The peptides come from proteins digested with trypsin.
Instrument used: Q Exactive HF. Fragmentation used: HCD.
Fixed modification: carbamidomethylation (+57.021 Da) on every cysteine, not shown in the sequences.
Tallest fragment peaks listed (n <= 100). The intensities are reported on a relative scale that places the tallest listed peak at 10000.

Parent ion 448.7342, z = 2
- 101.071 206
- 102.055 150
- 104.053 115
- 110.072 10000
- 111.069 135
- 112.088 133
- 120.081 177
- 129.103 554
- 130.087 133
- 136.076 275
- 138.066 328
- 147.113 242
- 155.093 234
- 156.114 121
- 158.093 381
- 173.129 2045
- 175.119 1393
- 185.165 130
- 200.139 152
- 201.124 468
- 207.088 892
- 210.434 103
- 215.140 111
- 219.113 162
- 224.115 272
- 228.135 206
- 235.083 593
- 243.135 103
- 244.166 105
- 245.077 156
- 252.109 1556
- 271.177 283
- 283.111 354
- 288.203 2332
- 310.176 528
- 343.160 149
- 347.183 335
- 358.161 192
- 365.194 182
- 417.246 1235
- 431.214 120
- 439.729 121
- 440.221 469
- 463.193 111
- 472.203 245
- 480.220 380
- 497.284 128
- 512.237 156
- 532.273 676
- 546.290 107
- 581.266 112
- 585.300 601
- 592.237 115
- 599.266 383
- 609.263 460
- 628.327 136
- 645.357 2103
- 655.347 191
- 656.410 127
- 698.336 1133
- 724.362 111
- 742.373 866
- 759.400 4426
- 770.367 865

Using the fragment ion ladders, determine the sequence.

A neutral mass of 895.454 Da follows from the precursor at m/z 448.7342 with charge 2+.

y-ion ladder, read starting at the C-terminus, from H2O plus a proton (19.018):
y1 175.119: +156.101 = R
y2 288.203: +113.084 = L/I
y3 417.246: +129.043 = E
y4 532.273: +115.027 = D
y5 645.357: +113.084 = L/I
y6 759.400: +114.043 = N
Beyond the last y ion, up to the whole peptide (MH+): 137.06 = H

b ions: N-terminus first, starting mass one proton (1.007):
b2 252.109: +251.102 = a gap consistent with H + N
b3 365.194: +113.085 = L/I
b4 480.220: +115.026 = D
b5 609.263: +129.043 = E
From the final b ion to the full peptide (MH+, water subtracted): 269.19 = a gap consistent with L/I + R

Calculated mass 895.451 Da; matched peptide HNLDEIR. The steps do not tell L from I, so the letters chosen there are not shown by the ladders.

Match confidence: confident, 99%
Matched peaks: 102.055 = immonium E; 110.072 = immonium H; 112.088 = immonium R-NH3; 158.093 = y1-NH3; 175.119 = y1; 200.139 = int NL-CO; 215.140 = int EI-CO; 224.115 = a2; 228.135 = int NL; 235.083 = b2-NH3; 243.135 = int EI; 245.077 = int DE; 252.109 = b2; 271.177 = y2-NH3; 288.203 = y2; 343.160 = int NLD; 347.183 = b3-H2O; 358.161 = int LDE; 365.194 = b3; 417.246 = y3; 439.729 = precursor-H2O++; 440.221 = precursor-NH3++; 463.193 = b4-NH3; 472.203 = int NLDE; 480.220 = b4; 532.273 = y4; 581.266 = a5; 592.237 = b5-NH3; 609.263 = b5; 628.327 = y5-NH3; 645.357 = y5; 742.373 = y6-NH3; 759.400 = y6